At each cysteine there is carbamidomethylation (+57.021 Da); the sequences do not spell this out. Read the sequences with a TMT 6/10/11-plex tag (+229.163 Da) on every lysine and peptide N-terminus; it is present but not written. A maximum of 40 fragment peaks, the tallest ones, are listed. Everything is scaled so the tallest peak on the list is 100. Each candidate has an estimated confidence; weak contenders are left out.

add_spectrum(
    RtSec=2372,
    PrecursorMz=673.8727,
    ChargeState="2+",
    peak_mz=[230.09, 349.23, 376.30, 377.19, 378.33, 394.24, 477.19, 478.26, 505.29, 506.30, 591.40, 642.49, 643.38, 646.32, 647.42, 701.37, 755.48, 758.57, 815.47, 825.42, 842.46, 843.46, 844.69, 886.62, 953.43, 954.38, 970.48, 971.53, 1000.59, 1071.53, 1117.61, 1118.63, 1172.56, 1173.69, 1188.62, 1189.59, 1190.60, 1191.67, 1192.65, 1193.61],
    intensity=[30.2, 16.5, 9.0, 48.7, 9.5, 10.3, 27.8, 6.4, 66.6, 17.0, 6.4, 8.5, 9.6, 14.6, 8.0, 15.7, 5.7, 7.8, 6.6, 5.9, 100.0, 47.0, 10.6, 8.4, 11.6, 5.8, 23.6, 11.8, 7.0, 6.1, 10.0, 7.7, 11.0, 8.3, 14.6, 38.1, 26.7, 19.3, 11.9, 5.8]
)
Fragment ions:
842.46  y9+
505.29  b2+
377.19  b1+
843.46  y9+ isotope
477.19  a2+
970.48  y10+
506.30  b2+ isotope
349.23  a1+
701.37  b4+
646.32  y7+
971.53  y10+ isotope
953.43  y10-NH3+
1172.56  b10+
378.33  b1+ isotope
886.62  b7+
1173.69  b10+ isotope
647.42  y7+ isotope
758.57  b5+
1000.59  b8+
815.47  b6+
1071.53  b9+
825.42  y9-NH3+
954.38  y10-NH3+ isotope
Peptide: FQPVGGANATR
Probability: 99%
Elemental formula: C56[13C]4H96N17[15N]O17
Theoretical neutral mass: 1345.7305 Da
Mass error: +0.2 ppm
Bond coverage: 9 of 10
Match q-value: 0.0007
Organism: Pelagomonas calceolata
Precursor neutral mass: 1345.731 Da

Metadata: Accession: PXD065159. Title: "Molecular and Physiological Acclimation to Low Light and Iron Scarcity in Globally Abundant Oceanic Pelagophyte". The sample derives from Pelagomonas calceolata. Conditions of this sample: strain: CCMP1756; material: cells; medium: Aquil synthetic seawater; mixed conditions: iron replete, deplete and resupply at high and low light, day and night, plus pooled reference; fraction: 3. The protein sample was treated with trypsin for digestion. Measured on LTQ Orbitrap Velos (CID). Low-resolution MS/MS; allow 0.5 m/z on fragment masses.